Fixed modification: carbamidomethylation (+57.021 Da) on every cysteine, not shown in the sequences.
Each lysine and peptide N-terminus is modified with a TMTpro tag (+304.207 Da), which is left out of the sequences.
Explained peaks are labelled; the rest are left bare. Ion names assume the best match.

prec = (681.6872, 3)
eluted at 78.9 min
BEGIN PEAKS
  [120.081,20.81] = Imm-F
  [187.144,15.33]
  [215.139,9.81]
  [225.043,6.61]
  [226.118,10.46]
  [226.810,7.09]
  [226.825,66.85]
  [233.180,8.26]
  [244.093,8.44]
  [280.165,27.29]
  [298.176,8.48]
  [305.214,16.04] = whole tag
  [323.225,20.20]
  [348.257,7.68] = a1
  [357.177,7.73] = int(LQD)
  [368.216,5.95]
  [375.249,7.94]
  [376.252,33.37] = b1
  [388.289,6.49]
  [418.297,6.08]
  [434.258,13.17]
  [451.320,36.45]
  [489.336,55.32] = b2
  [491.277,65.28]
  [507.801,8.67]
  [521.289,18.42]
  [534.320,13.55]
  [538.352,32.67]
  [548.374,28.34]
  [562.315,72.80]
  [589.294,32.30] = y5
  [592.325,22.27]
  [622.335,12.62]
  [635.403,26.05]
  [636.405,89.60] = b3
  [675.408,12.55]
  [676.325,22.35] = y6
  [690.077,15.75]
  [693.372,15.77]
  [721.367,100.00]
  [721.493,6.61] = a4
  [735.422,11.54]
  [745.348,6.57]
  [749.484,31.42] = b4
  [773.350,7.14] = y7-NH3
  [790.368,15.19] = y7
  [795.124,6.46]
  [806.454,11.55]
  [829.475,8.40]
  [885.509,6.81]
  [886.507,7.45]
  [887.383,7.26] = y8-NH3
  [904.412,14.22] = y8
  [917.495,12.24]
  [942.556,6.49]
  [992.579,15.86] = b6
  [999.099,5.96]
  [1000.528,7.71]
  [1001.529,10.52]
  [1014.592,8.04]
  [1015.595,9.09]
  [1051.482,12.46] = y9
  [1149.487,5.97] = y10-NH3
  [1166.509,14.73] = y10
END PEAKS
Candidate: ALFLQDFNNSPTTDR
Reliability: 99%
Theoretical neutral mass: 2042.0394 Da | Precursor mass error: +0.2 ppm | Bonds covered: 10 of 14 | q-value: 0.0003 | Protein's organism: Bdellovibrio bacteriovorus | Measured neutral mass: 2042.040 Da | Stretches of unproven order: P11-R15

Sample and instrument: Origin (species): Bdellovibrio bacteriovorus HD100. Sample conditions: strain: HD100 and K-12 MG1655; material: cell pellet; genotype: wild type; medium: Ca/HEPES buffer. Proteins were cut into peptides with trypsin. Acquisition was done on Orbitrap Fusion Lumos.